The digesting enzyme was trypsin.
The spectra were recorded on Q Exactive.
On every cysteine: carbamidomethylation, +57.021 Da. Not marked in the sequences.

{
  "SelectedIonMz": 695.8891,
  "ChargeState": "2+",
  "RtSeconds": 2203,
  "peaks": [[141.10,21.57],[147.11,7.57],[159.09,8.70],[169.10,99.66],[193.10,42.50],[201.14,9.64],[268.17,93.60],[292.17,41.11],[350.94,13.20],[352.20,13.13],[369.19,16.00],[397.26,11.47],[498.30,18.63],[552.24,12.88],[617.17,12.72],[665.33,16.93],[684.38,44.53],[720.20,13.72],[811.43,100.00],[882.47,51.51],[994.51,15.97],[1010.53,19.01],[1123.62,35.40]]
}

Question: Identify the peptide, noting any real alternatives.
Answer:
1) PAVIQAPSETHIK [confident]

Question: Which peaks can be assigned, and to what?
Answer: 141.10: a(2), 147.11: y(1), 169.10: b(2), 268.17: b(3), 352.20: internal-THI, 397.26: y(3), 498.30: y(4), 552.24: internal-PSETH, 665.33: internal-PSETHI, 811.43: y(7), 882.47: y(8), 1010.53: y(9), 1123.62: y(10)